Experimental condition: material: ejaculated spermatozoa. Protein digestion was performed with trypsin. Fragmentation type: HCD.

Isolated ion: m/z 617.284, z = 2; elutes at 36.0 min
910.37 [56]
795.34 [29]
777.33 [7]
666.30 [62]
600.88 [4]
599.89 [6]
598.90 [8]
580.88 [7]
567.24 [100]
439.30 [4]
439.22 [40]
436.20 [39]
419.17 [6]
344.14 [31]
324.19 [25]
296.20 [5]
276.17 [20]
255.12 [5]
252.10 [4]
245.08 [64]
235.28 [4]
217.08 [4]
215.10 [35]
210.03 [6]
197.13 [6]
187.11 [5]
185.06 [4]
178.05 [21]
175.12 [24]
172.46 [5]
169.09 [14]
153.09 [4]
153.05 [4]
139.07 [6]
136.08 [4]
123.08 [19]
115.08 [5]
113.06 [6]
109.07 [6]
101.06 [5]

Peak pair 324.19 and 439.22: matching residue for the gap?
That is a gap of 115.03, so it matches aspartate (D) (residue mass 115.03).

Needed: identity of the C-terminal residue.
Arginine, i.e. R.

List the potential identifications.
* (-17.03)-QLVDEVMC(+57.02)TR (near certain)

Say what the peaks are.
175.12 is y_1, 187.11 is int VD-CO, 197.13 is a_2, 215.10 is int VD, 217.08 is int DE-CO, 245.08 is int DE, 276.17 is y_2, 296.20 is a_3, 324.19 is b_3, 344.14 is int VDE, 419.17 is y_3-NH3, 436.20 is y_3, 439.22 is b_4, 567.24 is y_4, 666.30 is y_5, 777.33 is y_6-H2O, 795.34 is y_6, 910.37 is y_7

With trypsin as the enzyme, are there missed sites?
It has none.

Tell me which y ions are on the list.
y1, y2, y3, y4, y5, y6 and y7.

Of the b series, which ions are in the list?
b3 and b4.

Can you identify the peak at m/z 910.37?
The peak at m/z 910.37 is y_7: the last 7 residues (DEVMCTR), charge 1+.